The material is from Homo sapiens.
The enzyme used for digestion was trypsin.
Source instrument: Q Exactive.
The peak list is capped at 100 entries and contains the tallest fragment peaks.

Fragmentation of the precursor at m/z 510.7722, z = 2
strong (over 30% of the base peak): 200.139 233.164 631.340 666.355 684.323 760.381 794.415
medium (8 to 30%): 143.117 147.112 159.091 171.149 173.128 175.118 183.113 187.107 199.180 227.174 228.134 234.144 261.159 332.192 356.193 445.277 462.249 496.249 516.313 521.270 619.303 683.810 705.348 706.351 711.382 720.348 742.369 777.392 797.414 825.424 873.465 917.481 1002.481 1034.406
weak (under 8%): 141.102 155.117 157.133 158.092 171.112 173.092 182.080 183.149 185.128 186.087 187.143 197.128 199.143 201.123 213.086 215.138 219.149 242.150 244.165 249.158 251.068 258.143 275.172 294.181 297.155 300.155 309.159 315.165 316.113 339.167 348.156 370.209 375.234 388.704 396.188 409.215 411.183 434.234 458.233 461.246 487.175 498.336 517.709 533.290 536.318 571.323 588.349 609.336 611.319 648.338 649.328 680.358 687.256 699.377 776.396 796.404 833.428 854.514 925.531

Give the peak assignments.
- 147.112: y1 +K
- 275.172: y2 +Q
- 332.192: y3 +G
- 445.277: y4 +L
- 516.313: y5 +A
- 631.340: y6 +D
- 760.381: y7 +E
- 873.465: y8 +L
- 261.159: b2 +FL
- 258.143: y2-NH3
- 315.165: y3-NH3
- 742.369: y7-H2O
- 233.164: a2
- 242.150: ALG internal
- 300.155: DAL internal
- 316.113: EDA internal
- 370.209: ALGQ internal

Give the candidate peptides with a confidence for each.
FLEDALGQK (99%)